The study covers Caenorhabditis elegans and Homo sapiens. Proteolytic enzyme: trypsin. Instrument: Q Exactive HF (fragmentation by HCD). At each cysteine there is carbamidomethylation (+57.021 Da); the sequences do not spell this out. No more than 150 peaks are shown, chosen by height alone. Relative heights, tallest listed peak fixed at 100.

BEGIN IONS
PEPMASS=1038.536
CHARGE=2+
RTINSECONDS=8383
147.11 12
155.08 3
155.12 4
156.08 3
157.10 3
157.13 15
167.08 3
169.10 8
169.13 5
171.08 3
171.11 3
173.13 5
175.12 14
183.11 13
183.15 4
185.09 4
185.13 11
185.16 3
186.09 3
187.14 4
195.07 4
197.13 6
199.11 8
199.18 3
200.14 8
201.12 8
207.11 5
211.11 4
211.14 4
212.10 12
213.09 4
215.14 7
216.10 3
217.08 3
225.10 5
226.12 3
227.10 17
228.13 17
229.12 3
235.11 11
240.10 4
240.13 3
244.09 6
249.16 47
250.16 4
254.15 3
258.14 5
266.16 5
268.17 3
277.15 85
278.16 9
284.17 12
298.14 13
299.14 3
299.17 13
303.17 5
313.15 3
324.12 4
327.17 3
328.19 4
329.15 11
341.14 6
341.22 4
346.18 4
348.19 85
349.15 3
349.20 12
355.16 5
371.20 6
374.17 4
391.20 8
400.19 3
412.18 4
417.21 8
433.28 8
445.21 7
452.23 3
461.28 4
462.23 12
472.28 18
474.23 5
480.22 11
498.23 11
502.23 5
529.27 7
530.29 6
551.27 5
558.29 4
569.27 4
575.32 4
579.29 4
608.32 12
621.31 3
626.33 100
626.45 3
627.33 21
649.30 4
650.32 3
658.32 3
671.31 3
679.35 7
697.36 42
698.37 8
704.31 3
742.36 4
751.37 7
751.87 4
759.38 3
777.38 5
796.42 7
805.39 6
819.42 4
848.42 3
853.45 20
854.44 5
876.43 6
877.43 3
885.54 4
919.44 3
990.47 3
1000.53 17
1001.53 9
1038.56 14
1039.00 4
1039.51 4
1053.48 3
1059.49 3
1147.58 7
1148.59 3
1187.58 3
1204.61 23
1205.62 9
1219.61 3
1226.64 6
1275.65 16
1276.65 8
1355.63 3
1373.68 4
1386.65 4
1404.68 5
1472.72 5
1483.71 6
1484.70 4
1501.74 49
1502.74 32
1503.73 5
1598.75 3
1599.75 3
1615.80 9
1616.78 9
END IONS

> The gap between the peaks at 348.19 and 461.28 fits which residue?
The residue matching the gap of 113.09 is leucine or isoleucine (L/I), residue mass 113.08.

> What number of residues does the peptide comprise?
Number of residues: 20.

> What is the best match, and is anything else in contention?
LYAINPEAGFFGVAPGTSHK
Probability correct: 0.99

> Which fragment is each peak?
147.11 y_1, 155.08 PG internal, 157.10 GV internal, 157.13 AI-CO internal, 169.10 AP internal, 171.11 VA internal, 185.13 AI internal, 199.11 PE-CO internal, 200.14 IN-CO internal, 207.11 YA-CO internal, 212.10 NP internal, 225.10 SH internal, 226.12 APG internal, 227.10 PE internal, 228.13 IN internal, 235.11 YA internal, 249.16 a_2, 250.16 a_2 isotope, 266.16 y_2-H2O, 268.17 VAP internal, 277.15 b_2, 278.16 b_2 isotope, 284.17 y_2, 298.14 PEA internal, 299.17 AIN internal, 327.17 APGT internal, 341.14 NPE internal, 348.19 b_3, 349.20 b_3 isotope, 355.16 PEAG internal, 371.20 y_3, 412.18 NPEA internal, 433.28 a_4, 461.28 b_4, 462.23 YAIN internal, 480.22 PGTSH internal, 502.23 PEAGF internal, 529.27 y_5, 558.29 b_5-NH3, 575.32 b_5, 608.32 y_6-H2O, 626.33 y_6, 627.33 y_6 isotope, 649.30 PEAGFF internal, 679.35 y_7-H2O, 697.36 y_7, 698.37 y_7 isotope, 742.36 y_15-H2O++, 751.37 y_15++, 751.87 y_15++ isotope, 796.42 y_8, 853.45 y_9, 854.44 b_8-H2O, 1000.53 y_10, 1001.53 y_10 isotope, 1147.58 y_11, 1148.59 y_11 isotope, 1187.58 y_12-NH3, 1204.61 y_12, 1205.62 y_12 isotope, 1275.65 y_13, 1276.65 y_13 isotope, 1404.68 y_14, 1483.71 y_15-H2O, 1484.70 y_15-H2O isotope, 1501.74 y_15, 1502.74 y_15 isotope, 1598.75 y_16-NH3, 1599.75 y_16-NH3 isotope, 1615.80 y_16

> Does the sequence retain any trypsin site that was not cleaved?
None present.

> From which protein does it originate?
Phosphoenolpyruvate carboxykinase [GTP] (pck-1, O44906, Caenorhabditis elegans), residues 341 to 360.

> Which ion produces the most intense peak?
You are looking at y_6 at m/z 626.33, which corresponds to the last 6 residues (PGTSHK), charge 1+.

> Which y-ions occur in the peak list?
y1, y2, y3, y5, y6, y7, y8, y9, y10, y11, y12, y13, y14, y15 and y16.